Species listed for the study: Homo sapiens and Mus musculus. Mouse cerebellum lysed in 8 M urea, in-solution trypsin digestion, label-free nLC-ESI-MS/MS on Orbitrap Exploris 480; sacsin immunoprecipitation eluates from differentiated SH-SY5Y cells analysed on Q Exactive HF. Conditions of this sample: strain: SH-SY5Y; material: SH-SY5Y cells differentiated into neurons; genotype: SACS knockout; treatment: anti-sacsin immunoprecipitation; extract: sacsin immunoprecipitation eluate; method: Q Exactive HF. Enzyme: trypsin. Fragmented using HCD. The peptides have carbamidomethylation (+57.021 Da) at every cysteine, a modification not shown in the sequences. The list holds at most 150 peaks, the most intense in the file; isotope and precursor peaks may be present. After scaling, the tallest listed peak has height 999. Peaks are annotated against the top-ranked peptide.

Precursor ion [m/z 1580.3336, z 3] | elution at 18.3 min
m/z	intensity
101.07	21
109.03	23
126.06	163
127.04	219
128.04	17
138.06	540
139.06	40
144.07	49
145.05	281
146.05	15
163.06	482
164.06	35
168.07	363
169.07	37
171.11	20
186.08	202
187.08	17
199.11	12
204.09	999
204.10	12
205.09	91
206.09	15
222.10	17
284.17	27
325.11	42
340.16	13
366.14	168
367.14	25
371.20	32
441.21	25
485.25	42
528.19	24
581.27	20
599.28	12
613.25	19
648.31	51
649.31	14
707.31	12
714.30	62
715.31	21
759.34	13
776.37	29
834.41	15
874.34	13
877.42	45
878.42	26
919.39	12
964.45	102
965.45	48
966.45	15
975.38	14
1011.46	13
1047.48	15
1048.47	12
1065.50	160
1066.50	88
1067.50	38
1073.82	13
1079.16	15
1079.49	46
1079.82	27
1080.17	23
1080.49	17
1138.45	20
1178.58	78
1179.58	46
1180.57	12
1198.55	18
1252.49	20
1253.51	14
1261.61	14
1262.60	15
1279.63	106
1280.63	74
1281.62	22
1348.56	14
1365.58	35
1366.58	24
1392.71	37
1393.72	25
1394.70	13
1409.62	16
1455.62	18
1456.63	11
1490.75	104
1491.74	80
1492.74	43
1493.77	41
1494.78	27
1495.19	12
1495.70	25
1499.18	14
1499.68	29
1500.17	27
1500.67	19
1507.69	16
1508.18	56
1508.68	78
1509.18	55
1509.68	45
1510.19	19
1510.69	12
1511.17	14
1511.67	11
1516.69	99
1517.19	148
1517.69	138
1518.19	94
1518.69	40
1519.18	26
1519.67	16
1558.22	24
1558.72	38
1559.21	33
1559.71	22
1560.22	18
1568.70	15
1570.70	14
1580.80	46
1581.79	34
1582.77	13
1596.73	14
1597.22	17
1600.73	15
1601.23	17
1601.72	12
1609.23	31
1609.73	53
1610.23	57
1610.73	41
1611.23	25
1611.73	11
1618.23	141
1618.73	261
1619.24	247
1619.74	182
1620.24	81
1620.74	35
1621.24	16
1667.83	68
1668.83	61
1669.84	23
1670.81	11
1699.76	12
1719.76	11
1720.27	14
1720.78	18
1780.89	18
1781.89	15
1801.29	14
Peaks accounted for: ox HexNAc (204.09), ox HexNAc fragment (138.06), ox HexNAc-2H2O (168.07), Y1^2 M+1 (1618.73), Y1^2 M+2 (1619.24), ox HexNAc-H2O (186.08), Y1^2 M+3 (1619.74), ox HexHexNAc (366.14), y9 (1065.50), Y0^2 M+1 (1517.19), Y1^2 (1618.23), Y0^2 M+2 (1517.69), y11 (1279.63), y8 (964.45), Y0^2 (1516.69), Y0^2 M+3 (1518.19), ox HexNAc M+1 (205.09), y9 M+1 (1066.50), y10 (1178.58), y11 M+1 (1280.63), y15 (1667.83), b7 (714.30), y15 M+1 (1668.83), y5 (648.31), ox HexNAc fragment (144.07), y8 M+1 (965.45), Y1^3 M+1 (1079.49), y10 M+1 (1179.58), y7 (877.42), y4 (485.25), y13 (1493.77), ox HexNAc fragment M+1 (139.06), y9 M+2 (1067.50), ox HexNAc-2H2O M+1 (169.07), y12 (1392.71), b12 (1365.58), y3 (371.20), y6 (776.37), Y1^3 M+2 (1079.82), y2 (284.17), y13 M+1 (1494.78), y7 M+1 (878.42), ox HexHexNAc M+1 (367.14), b4 (441.21), y12 M+1 (1393.72), b12 M+1 (1366.58), ox Hex2HexNAc (528.19), y15 M+2 (1669.84), b7 M+1 (715.31), Q immonium (101.07), b11 (1252.49), b6-18 (581.27), a2 (171.11), b10 (1138.45), Y2^2 M+2 (1720.78), y16 (1780.89), ox HexNAc-H2O M+1 (187.08), y11-17 (1262.60), ox HexNAc M+2 (206.09), y15^2 (834.41), Y1^3 (1079.16), y16 M+1 (1781.89), y9-18 (1047.48), Y2^2 M+1 (1720.27), b9 (975.38), y11-18 (1261.61), b12-17 (1348.56), y5 M+1 (649.31), internal PQN (340.16), b8 (874.34), y6-17 (759.34), Y0^3 (1011.46), b2 (199.11), b6 (599.28), Y2^2 (1719.76)
Best match: TPQNSADCTYNLSSTLTLTSTQYNSHK carrying about 1705 Da of N-glycan of unsettled composition, taking the precursor as the M+2 isotope peak [90%]
Measured neutral mass: 4737.979 Da